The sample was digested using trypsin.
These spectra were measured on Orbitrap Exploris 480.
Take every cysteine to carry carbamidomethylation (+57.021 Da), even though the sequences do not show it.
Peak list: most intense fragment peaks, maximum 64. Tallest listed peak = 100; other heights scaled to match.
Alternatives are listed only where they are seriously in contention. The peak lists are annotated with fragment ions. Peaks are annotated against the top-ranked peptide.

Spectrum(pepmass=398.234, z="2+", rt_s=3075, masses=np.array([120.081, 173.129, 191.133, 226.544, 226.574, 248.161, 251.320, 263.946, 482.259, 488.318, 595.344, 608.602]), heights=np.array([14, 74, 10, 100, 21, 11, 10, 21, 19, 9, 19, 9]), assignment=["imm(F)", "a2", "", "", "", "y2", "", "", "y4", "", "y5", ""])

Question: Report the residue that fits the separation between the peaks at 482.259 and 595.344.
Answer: The step is 113.085; leucine or isoleucine (L/I) has residue mass 113.084 and matches it.

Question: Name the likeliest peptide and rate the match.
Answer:
- SILSFTK | 0.98

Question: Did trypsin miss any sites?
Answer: Missed sites: 0.

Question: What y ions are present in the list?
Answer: y2, y4 and y5.

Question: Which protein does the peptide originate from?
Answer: 4-hydroxy-tetrahydrodipicolinate reductase (SAMN02745226_00313, A0A1M7RXJ2), residues 330 to 336.